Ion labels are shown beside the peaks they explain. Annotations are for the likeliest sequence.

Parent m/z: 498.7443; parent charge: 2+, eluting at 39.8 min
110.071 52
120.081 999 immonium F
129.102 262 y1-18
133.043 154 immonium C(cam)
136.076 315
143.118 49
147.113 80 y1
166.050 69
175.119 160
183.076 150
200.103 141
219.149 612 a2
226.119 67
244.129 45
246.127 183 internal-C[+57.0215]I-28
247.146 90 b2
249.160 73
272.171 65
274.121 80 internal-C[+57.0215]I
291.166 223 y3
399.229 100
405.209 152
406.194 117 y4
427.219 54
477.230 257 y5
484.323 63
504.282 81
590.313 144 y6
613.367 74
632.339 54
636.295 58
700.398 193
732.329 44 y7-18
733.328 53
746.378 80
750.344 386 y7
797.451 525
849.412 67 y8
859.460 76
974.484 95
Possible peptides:
#1 FVC[+57.0215]IADGSK (confidence 99%)
Elemental formula: C43H69N11O14S; Precursor mass error: -0.6 ppm; Precursor neutral mass: 995.474 Da; Order taken from the database: G7-S8
Likely also present: AQPSELVPR [z=2] - 175.12 is y1, 200.10 is b2, 272.17 is y2, 484.32 is y4, 613.37 is y5, 700.40 is y6, 797.45 is y7

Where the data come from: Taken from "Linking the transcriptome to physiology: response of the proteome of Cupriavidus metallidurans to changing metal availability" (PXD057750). Material from Cupriavidus metallidurans CH34 was analysed. Cupriavidus metallidurans CH34 and its plasmid-free derivative AE104 were challenged with a toxic metal mix or starved of metals with EDTA and compared with untreated controls. Label-free bottom-up proteomics measured the proteome changes after 3 hours (1.5 cell duplications), in soluble and membrane fractions. Sample details: medium: Tris-buffered mineral salt medium with sodium gluconate. Protein digestion was performed with trypsin. MS instrument: Orbitrap Exploris 480 | fragmentation: HCD.